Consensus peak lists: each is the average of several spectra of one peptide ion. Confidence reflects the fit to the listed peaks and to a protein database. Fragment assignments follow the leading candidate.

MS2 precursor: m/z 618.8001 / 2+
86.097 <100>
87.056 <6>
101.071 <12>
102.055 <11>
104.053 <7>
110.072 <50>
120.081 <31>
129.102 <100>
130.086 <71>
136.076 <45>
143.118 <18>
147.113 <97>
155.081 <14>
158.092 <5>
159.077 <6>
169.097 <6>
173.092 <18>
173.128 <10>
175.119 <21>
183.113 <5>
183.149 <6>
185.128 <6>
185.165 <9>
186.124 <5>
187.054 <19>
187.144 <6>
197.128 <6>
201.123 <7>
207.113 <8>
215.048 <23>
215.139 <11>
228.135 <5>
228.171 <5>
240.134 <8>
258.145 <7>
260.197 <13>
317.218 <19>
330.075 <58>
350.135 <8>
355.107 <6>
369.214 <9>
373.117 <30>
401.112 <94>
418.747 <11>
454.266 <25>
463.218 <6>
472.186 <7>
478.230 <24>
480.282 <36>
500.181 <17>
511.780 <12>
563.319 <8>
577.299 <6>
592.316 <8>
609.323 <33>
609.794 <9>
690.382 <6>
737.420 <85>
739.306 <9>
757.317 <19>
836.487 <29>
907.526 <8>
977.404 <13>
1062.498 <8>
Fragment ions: y_1 (147.113) | y_2 (260.197) | y_3 (317.218) | y_4 (480.282) | y_5 (609.323) | y_6 (737.420) | y_6²⁺ (369.214) | y_7 (836.487) | y_7²⁺ (418.747) | y_8 (907.526) | y_8²⁺ (454.266) | y_9²⁺ (511.780) | b_2 (215.048) | b_3 (330.075) | b_4 (401.112) | b_5 (500.181) | b_7 (757.317) | b_9 (977.404) | y_1-H2O (129.102) | y_1-NH3 (130.086) | b_7-H2O (739.306) | a_2 (187.054) | a_4 (373.117) | a_5 (472.186) | prec-H2O²⁺ (609.794) | internal VK (228.171) | internal KE-H2O (240.134) | internal KE (258.145) | internal EYG (350.135) | internal EYGI (463.218) | internal KEYG (478.230) | imm. L/I (86.097) | imm. E (102.055) | imm. Y (136.076)
Assignment: C(pyrocam)ADAVKEYGIK (confidence 99%)
Monoisotopic mass: 1235.5856 Da | Intensity explained: 77% | Bond coverage: 9 of 10 | From protein: Small ribosomal subunit protein uS11 (rpsK, P0A7R9) | Protein positions: 70-80

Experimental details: The material is from Escherichia coli. Fragmentation was carried out by HCD.